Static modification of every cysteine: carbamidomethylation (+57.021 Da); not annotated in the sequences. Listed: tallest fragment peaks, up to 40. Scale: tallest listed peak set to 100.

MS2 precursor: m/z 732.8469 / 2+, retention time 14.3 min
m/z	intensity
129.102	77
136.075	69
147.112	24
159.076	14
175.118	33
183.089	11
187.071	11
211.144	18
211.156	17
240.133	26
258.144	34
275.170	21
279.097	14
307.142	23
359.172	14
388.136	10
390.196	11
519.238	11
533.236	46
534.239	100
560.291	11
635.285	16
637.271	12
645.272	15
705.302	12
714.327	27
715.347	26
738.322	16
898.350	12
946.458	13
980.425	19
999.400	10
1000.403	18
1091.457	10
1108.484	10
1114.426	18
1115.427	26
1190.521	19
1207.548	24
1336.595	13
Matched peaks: 129.102 = y1-H2O, 258.144 = b2, 240.133 = b2-H2O, 1207.548 = y10, 147.112 = y1, 275.170 = y2, 1190.521 = b10, 980.425 = y8, 946.458 = b8, 1336.595 = y11, 705.302 = y6, 519.238 = y4, 390.196 = y3, 1091.457 = y9-NH3, 1108.484 = y9
Leading candidate: KEVQFQADEDQK (very high)
PTMs: none | Theoretical neutral mass: 1463.6892 Da | Precursor mass error: -6.8 ppm | Cleavages seen: 9 of 11 | Protein: Myosin heavy chain, striated muscle-like isoform X1 (LOC116299520, A0A6P8IE54) | Precursor neutral mass: 1463.679 Da | Peptide ends: one end was not made by the enzyme

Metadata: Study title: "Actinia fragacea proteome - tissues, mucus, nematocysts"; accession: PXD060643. Biological source: Actinia fragacea. Sample details: extract: SDT buffer protein extract, trypsin digest. Digestion: trypsin. Spectra were recorded on Q Exactive HF using HCD fragmentation.